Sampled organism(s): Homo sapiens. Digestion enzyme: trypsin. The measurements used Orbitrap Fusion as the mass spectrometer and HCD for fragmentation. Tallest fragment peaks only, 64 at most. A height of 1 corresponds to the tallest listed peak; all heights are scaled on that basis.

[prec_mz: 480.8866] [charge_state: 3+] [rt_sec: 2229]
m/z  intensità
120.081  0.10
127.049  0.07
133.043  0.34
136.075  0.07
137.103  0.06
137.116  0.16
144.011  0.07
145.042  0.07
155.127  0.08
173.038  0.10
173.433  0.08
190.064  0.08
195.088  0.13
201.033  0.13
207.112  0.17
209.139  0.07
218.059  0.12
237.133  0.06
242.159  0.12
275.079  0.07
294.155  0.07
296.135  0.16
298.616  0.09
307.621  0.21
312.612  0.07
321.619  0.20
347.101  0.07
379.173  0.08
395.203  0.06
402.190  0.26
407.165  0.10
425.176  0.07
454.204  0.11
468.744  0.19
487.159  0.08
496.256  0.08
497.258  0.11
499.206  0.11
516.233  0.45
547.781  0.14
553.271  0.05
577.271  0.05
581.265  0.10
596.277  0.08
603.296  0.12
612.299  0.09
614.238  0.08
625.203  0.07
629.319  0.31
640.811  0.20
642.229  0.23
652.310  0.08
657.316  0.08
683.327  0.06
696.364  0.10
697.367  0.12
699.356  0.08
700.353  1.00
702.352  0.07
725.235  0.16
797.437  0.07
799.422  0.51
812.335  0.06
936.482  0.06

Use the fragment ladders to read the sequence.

The neutral mass of the precursor (m/z 480.8866, 3+) is 1439.638 Da.

Here is the y series, read from the C-terminus and starting from water plus a proton (19.018):
y1 155.127: +136.109 = K(+8.01)
y2 242.159: +87.032 = S
y3 402.190: +160.031 = C(+57.02)
y4 516.233: +114.043 = N
y5 629.319: +113.086 = L/I
y6 700.353: +71.034 = A
y7 799.422: +99.069 = V
y8 936.482: +137.060 = H
Gap from the last y ion to MH+: 504.16 = unidentified residues

b ladder, starting at 1.007 for a proton, read from the N-terminus:
b2 218.059: +217.052 = maybe C(+57.02) + G; order not shown
b3 347.101: +129.042 = E
b(n) 642.229: +295.128 = unidentified residues
b(n) 812.335: +170.106 = maybe A + V, or G + L/I; order not shown

The complement of y 936.482 lies 158.07 from b 347.101: maybe A + S, or G + T; order not shown

These steps get as far as <gap 217.052>E<gap 158.07>HVALNC(cam)SK(+8), leaving the gaps open. L stands for leucine or isoleucine, which have the same mass.

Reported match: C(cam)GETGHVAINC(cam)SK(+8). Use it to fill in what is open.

Gap 217.052 -> C(cam)G (217.052)
Gap 158.07 -> TG (158.069)
Peptide mass: 1439.638 Da (calculated).

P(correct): 99%
Ions assigned: 133.043 [a1]; 137.116 [y1-H2O]; 155.127 [y1]; 190.064 [a2]; 195.088 [int(GH)]; 209.139 [int(HV-CO)]; 218.059 [b2]; 237.133 [int(HV)]; 242.159 [y2]; 275.079 [int(NC(cam))]; 294.155 [int(GHV)]; 296.135 [int(TGH)]; 312.612 [b6-H2O^2]; 321.619 [b6^2]; 347.101 [b3]; 395.203 [int(TGHV)]; 402.190 [y3]; 425.176 [int(ETGH)]; 454.204 [b9-H2O^2]; 468.744 [y8^2]; 487.159 [b5-H2O]; 497.258 [y9^2]; 499.206 [y4-NH3]; 516.233 [y4]; 547.781 [y10^2]; 603.296 [y11-H2O^2]; 612.299 [y11^2]; 614.238 [a6]; 629.319 [y5]; 640.811 [y12^2]; 642.229 [b6]; 683.327 [y6-NH3]; 700.353 [y6]; 799.422 [y7]; 812.335 [b8]; 936.482 [y8]